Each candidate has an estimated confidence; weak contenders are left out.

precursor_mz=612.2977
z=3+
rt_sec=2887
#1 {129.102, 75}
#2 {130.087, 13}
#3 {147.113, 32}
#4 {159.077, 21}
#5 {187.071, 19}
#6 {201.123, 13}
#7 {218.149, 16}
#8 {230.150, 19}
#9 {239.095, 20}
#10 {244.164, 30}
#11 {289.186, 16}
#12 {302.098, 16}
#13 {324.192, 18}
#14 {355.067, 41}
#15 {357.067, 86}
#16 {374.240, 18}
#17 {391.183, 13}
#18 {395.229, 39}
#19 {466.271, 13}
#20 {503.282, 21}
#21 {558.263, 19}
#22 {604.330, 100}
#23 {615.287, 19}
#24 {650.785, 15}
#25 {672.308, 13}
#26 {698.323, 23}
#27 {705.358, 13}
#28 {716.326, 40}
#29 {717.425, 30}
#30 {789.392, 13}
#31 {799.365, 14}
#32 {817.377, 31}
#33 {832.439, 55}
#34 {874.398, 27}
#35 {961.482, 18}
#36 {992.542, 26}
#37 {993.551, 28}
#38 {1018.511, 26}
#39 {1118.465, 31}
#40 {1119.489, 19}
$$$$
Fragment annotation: y5 (604.330), y1-18 (129.102), y7 (832.439), b8 (716.326), y1 (147.113), b9 (817.377), b12 (1118.465), b10 (874.398), y9 (1018.511), b8-18 (698.323), internal-GT (159.077), y4 (503.282), b6 (558.263), b7 (615.287), internal-GE (187.071), y8 (961.482), y3 (374.240), internal-GED (302.098), b9-18 (799.365), y1-17 (130.087)
Match: GATRGDGTTGEDITENLK
Confidence: very strong
Modified residues: none; Calculated mass: 1833.8704 Da; Precursor mass error: +0.4 ppm; Cleavages seen: 11 of 17; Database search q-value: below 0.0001; Measured neutral mass: 1833.871 Da; Stretches of unproven order: G1-D6, N16-L17

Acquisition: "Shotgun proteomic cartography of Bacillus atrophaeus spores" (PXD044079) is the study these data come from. The sample is from Bacillus atrophaeus ATCC 9372. The proteins were cleaved with trypsin. The instrument in this experiment was Q Exactive HF.